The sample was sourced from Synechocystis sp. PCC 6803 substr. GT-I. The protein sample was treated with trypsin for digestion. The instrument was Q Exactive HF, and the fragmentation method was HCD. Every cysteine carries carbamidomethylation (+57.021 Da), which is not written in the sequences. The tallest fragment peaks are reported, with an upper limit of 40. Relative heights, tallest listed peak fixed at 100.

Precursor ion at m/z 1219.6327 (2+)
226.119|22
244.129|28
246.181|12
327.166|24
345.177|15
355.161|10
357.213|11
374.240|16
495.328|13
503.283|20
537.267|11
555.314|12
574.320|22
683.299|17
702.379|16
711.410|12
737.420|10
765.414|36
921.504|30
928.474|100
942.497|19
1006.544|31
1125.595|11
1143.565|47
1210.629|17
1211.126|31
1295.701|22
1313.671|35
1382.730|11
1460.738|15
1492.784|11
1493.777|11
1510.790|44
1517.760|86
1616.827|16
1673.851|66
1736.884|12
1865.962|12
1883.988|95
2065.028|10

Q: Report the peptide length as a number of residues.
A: Peptide length = 23 residues.

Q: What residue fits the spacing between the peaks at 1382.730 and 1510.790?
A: Gap of 128.060 observed, consistent with residue mass 128.059 for glutamine (Q).

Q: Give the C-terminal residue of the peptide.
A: Lysine, written K.

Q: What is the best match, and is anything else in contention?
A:
#1 [Gln->pyro-Glu]-QVTDKPIGVGFGISQPEQAEQVK | confident

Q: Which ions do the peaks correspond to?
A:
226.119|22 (int QP)
244.129|28 (int DK)
246.181|12 (y2)
327.166|24 (int TDK-H2O)
345.177|15 (int TDK)
355.161|10 (int QPE)
357.213|11 (y3-NH3)
374.240|16 (y3)
495.328|13 (unknown)
503.283|20 (y4)
537.267|11 (b5-H2O)
555.314|12 (unknown)
574.320|22 (y5)
683.299|17 (int PEQAEQ)
702.379|16 (y6)
711.410|12 (unknown)
737.420|10 (a7)
765.414|36 (b7)
921.504|30 (b9)
928.474|100 (y8)
942.497|19 (y18++)
1006.544|31 (y19++)
1125.595|11 (b11)
1143.565|47 (y10)
1210.629|17 (prec-H2O++)
1211.126|31 (prec-NH3++)
1295.701|22 (b13)
1313.671|35 (y12)
1382.730|11 (b14)
1460.738|15 (y13)
1492.784|11 (b15-H2O)
1493.777|11 (b15-NH3)
1510.790|44 (b15)
1517.760|86 (y14)
1616.827|16 (y15)
1673.851|66 (y16)
1736.884|12 (b17)
1865.962|12 (y18-H2O)
1883.988|95 (y18)
2065.028|10 (b20)

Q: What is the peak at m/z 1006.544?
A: At m/z 1006.544: y19++, corresponding to the last 19 residues (KPIGVGFGISQPEQAEQVK), charge 2+.

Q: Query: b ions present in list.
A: b7, b9, b11, b13, b14, b15, b17 and b20.

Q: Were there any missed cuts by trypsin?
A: Zero.

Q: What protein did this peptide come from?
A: Tryptophan synthase alpha chain (trpA, P77960), residues 201 to 223.